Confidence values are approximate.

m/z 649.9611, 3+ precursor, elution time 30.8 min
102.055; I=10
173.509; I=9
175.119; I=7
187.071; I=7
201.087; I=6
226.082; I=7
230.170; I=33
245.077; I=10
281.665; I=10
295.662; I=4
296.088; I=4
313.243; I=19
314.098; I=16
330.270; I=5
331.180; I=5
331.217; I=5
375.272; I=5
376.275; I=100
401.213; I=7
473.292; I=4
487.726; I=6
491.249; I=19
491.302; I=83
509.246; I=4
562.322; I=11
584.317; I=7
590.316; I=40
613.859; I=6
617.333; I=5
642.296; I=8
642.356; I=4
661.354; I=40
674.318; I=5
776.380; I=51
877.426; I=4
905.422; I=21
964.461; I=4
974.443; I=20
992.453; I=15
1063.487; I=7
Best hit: (tmt)-TC(cam)VADESAENC(triox)DK(tmt)
Assignment confidence: 90%
Mods: a TMT 6/10/11-plex tag on the N-terminus, carbamidomethylation on C2, trioxidation on C11 and a TMT 6/10/11-plex tag on K13 | Chemical formula: C70[13C]8H128N18[15N]2O33S2 | Theoretical neutral mass: 1946.8603 Da | Precursor mass error: +0.6 ppm | Explained intensity: 78% | Backbone bonds with an ion: 11 of 12 | Protein's organism: Homo sapiens | Observed mass: 1946.861 Da
Peak assignments: y1 376.28 | y2 491.30 | b5 776.38 | b4 661.35 | b3 590.32 | intact tag 230.17 | b6 905.42 | b7-H2O 974.44 | b2 491.25 | b7 992.45 | a3 562.32 | imm E 102.06 | DE internal 245.08 | y3 642.30 | b8 1063.49 | AD internal 187.07 | AE internal 201.09 | b1 331.22 | y2-H2O 473.29 | a6 877.43 | a7 964.46

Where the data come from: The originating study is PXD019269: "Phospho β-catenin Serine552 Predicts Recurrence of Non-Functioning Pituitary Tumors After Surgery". Biological source: Homo sapiens. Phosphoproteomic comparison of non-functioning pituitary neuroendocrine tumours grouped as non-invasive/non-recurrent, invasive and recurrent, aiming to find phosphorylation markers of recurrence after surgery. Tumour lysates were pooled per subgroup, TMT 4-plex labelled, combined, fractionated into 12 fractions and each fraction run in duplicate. Sample details: material: pituitary tumour tissue; clinical group: non-functioning pituitary tumour; extract: TiO2 phosphopeptide enrichment; tmt channels: non-invasive/non-recurrent (126), invasive (127, 129), recurrent (130); fraction: bRPLC fraction 7. Peptides were generated by digestion with trypsin. MS instrument: LTQ Orbitrap | fragmentation: HCD.